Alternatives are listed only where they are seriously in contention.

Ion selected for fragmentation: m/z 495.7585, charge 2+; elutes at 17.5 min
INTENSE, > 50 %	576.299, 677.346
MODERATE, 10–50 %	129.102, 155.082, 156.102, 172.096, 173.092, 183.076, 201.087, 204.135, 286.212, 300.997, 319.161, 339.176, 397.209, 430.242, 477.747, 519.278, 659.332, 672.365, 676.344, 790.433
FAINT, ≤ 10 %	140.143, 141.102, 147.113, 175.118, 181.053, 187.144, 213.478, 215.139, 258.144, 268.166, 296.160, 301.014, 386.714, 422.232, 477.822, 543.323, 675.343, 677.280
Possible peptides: {"EALTGK(lac)DGK": 0.90}
Molecular formula: C41H71N11O17
Calculated monoisotopic mass: 989.5029 Da
Mass error: -0.5 ppm
Bond coverage: 7 of 8
Peaks accounted for: 147.113 is y1, 204.135 is y2, 319.161 is y3, 519.278 is y4, 576.299 is y5, 677.346 is y6, 339.176 is y6++, 790.433 is y7, 201.087 is b2, 129.102 is y1-H2O, 659.332 is y6-H2O, 386.714 is y7-H2O++, 422.232 is y8-H2O++, 183.076 is b2-H2O, 296.160 is b3-H2O, 397.209 is b4-H2O, 173.092 is a2, 187.144 is internal-LT-CO, 215.139 is internal-LT, 258.144 is internal-GK(lac)

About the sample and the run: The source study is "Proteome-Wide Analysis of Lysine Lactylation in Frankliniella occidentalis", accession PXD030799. Sample species: Frankliniella sp. BIOUG14947-G11. Recorded for this sample: material: whole insect; extract: anti-lactyllysine immunoaffinity enrichment. Proteolysis: trypsin. MS2 spectra: HCD, acquired on Q Exactive HF.